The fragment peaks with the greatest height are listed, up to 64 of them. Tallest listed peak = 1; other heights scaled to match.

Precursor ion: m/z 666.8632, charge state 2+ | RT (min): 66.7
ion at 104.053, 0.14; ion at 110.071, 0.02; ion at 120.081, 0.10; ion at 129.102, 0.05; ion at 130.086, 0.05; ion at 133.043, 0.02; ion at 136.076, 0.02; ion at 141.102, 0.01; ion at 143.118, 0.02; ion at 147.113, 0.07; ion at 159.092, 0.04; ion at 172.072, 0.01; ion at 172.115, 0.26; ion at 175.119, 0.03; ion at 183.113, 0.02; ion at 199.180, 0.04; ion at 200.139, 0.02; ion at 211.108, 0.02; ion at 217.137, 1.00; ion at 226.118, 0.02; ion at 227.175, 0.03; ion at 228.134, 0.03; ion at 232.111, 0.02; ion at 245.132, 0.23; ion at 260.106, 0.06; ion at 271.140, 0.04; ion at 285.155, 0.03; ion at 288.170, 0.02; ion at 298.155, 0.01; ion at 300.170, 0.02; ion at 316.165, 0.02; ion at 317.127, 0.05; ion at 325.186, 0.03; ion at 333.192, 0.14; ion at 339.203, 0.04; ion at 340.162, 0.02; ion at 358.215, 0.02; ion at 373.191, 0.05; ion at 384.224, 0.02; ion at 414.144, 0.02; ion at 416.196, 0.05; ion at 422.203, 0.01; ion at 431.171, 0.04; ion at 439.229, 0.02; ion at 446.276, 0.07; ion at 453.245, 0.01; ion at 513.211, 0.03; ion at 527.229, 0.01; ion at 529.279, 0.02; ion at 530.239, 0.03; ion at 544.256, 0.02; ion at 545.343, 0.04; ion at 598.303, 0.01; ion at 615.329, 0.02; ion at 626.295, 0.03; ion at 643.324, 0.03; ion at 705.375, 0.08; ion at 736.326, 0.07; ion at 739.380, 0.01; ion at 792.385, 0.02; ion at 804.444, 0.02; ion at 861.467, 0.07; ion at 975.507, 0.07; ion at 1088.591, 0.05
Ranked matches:
1) MILNGVC[Carbamidomethyl]VIWK	99%
Modifications: carbamidomethylation on C7
Monoisotopic mass: 1331.7094 Da
Precursor mass error: +1.8 ppm
Share of listed intensity explained: 73%
Backbone bonds with an ion: 9 of 10
Species: Homo sapiens
Measured neutral mass: 1331.712 Da
Identified fragments: 147.113 y1+ +K, 333.192 y2+ +W, 446.276 y3+ +I, 545.343 y4+ +V, 705.375 y5+ +C[Carbamidomethyl], 804.444 y6+ +V, 861.467 y7+ +G, 975.507 y8+ +N, 1088.591 y9+ +L, 245.132 b2+ +MI, 358.215 b3+ +L, 529.279 b5+ +NG, 129.102 y1-H2O+, 130.086 y1-NH3+, 316.165 y2-NH3+, 217.137 a2+, 172.072 internal-NG, 199.180 internal-IL-CO, 200.139 internal-LN-CO, 227.175 internal-IL, 228.134 internal-LN, 232.111 internal-VC[Carbamidomethyl]-CO, 260.106 internal-VC[Carbamidomethyl], 271.140 internal-NGV, 285.155 internal-LNG, 300.170 internal-IW, 317.127 internal-GVC[Carbamidomethyl], 373.191 internal-C[Carbamidomethyl]VI, 384.224 internal-LNGV, 416.196 internal-GVC[Carbamidomethyl]V, 431.171 internal-NGVC[Carbamidomethyl], 104.053 imm. M, 133.043 imm. C(cam), 159.092 imm. W

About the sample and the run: The sample was prepared from Homo sapiens. Sample conditions: clinical group: histologically normal; time: adult; material: CD8+ T cells; extract: basic reversed-phase peptide fractionation; method: basic reversed-phase fractionation, LTQ Orbitrap Velos; fraction: 16. Frag. method: HCD.